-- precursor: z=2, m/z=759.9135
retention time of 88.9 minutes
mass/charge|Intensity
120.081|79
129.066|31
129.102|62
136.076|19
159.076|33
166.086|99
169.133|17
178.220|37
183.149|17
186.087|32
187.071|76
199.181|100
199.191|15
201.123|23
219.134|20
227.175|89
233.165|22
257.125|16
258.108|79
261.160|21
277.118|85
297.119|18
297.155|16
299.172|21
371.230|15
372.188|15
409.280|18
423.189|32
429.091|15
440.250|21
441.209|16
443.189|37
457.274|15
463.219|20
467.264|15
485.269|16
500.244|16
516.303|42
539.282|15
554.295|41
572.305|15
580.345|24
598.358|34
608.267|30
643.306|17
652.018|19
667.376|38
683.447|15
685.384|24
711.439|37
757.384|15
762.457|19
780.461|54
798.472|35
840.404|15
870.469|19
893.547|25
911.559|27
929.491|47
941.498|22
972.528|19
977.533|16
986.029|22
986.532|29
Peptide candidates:
1) LILGSGGLSIGQAGEF, probable, 90%
Mods: none
Formula: C68H111N17O22
Theoretical neutral mass: 1517.8090 Da
Explained intensity: 45%
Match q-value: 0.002
Measured neutral mass: 1517.812 Da
Peaks accounted for: 166.086 y1+, 423.189 y4+, 608.267 y6+, 227.175 b2+, 598.358 b7+, 711.439 b8+, 798.472 b9+, 911.559 b10+, 277.118 y2-H2O+, 580.345 b7-H2O+, 780.461 b9-H2O+, 893.547 b10-H2O+, 199.181 a2+, 683.447 a8+, 257.125 internal-GQA, 258.108 internal-AGE, 299.172 internal-IGQ, 371.230 internal-ILGS, 120.081 immonium F

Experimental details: organism=Homo sapiens. Recorded for this sample: extract: HLA-I bound peptides (immunoprecipitation). These are peptides measured without any protease digest. Data were collected with HCD fragmentation on Orbitrap Fusion Lumos.